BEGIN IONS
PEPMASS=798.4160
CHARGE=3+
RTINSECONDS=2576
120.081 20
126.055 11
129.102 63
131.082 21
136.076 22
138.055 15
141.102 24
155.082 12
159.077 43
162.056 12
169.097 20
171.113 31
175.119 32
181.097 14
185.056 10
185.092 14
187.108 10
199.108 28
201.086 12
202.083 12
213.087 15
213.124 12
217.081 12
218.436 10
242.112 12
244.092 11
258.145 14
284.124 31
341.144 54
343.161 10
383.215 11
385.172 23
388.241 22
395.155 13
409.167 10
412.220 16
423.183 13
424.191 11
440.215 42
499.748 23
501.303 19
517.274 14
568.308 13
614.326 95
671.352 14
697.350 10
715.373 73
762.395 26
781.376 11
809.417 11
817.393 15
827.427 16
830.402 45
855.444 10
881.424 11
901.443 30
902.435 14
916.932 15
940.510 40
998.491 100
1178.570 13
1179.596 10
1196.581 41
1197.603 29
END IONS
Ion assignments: 998.491: y10, 614.326: y6, 715.373: y7, 341.144: int. PDQ, 830.402: y8, 159.077: b2, 440.215: int. VPDQ, 1196.581: y12, 175.119: y1, 284.124: int. PAD, 901.443: y9, 385.172: int. TPAD, 499.748: y10++, 131.082: a2, 258.145: b3, 517.274: y5, 568.308: int. PDQVK, 1178.570: y12-H2O, 242.112: int. PSG, 343.161: int. DQV, 697.350: b7
Shortlist:
#1 SAVPDQVKSTALPTPADTPSGTPR | 90%
Modified residues: none; Molecular formula: C102H169N29O37; Calculated mass: 2392.2234 Da; Precursor error: +1.1 ppm; Bond coverage: 11 of 23; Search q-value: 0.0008

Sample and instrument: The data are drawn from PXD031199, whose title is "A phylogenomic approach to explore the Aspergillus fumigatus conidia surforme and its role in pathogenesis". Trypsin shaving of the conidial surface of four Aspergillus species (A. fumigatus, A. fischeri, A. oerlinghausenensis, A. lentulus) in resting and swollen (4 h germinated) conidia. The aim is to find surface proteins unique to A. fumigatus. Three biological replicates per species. Conditions of this sample: material: conidial surface peptides (trypsin shaving); medium: potato dextrose agar. The proteins underwent trypsin digestion. The instrument in this experiment was Q Exactive HF.